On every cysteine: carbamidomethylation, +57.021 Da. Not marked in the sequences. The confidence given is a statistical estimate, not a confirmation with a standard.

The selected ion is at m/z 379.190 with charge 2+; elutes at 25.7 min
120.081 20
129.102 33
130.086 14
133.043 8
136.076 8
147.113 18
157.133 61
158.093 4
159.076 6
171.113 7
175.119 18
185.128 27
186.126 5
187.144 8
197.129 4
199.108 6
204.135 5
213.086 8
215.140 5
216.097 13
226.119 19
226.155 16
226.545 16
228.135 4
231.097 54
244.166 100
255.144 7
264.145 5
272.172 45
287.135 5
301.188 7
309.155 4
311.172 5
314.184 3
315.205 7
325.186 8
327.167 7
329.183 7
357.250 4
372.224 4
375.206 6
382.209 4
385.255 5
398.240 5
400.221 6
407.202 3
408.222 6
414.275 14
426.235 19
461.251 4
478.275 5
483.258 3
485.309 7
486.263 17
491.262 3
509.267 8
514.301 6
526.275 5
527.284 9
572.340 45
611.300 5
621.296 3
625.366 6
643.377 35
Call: TPQVTPD (0.90)
PTMs: none; Cleavages seen: 4 of 6; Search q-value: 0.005; Protein: Hypoxanthine phosphoribosyltransferase (Ferpe_2046, H9UF00); Location: 131-137; Neutral mass: 756.365 Da; Termini: one end was not made by the enzyme
Fragment assignments: a2+ 171.113 | b2+ 199.108 | y2-H2O+ 213.086 | y2+ 231.097 | b3-H2O+ 309.155 | b3+ 327.167 | a4+ 398.240 | b4-H2O+ 408.222 | b4+ 426.235 | b5-H2O+ 509.267 | b5+ 527.284

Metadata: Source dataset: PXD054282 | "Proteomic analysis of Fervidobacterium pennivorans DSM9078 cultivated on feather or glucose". The biological material was derived from Fervidobacterium pennivorans DSM 9078. Conditions of this sample: strain: DSM 9078; genome: CP003260. The digesting enzyme was trypsin. Acquisition was done on Orbitrap Exploris 480.